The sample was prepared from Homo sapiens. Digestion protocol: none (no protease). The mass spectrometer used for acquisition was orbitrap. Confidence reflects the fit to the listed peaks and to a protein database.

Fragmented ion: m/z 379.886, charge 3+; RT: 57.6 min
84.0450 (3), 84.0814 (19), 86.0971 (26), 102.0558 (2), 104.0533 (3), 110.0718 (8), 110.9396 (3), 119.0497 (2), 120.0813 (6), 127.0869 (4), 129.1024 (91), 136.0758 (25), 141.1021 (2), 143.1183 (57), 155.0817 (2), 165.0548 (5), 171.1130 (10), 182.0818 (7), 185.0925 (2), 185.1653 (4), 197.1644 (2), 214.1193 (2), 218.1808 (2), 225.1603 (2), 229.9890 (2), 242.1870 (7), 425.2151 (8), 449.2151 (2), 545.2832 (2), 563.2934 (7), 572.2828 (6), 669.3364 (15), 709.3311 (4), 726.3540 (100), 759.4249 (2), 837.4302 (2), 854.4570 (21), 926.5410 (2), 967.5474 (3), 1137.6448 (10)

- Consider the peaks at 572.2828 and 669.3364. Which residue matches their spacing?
  The residue matching the gap of 97.0536 is proline (P), residue mass 97.0528.

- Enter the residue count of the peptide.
  Residues: 10.

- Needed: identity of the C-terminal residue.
  Tyrosine (Y)

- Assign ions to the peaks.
  182.0818 [y1 +Y] | 425.2151 [y3 +SR] | 572.2828 [y4 +F] | 669.3364 [y5 +P] | 726.3540 [y6 +G] | 854.4570 [y7 +K] | 967.5474 [y8 +L] | 171.1130 [b2 +AV] | 709.3311 [y6-NH3] | 837.4302 [y7-NH3] | 143.1183 [a2] | 1137.6448 [precursor] | 127.0869 [internal GP-CO] | 155.0817 [internal GP] | 242.1870 [internal LK] | 84.0814 [imm(K-NH3)] | 86.0971 [imm(L/I)] | 120.0813 [imm(F)] | 136.0758 [imm(Y)]

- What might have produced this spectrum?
  AVLKGPFSRY
Confidence: secure

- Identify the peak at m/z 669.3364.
  Ion y5 is the peak at m/z 669.3364: the last 5 residues (PFSRY), charge 1+.

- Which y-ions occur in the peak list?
  y1, y3, y4, y5, y6, y7 and y8.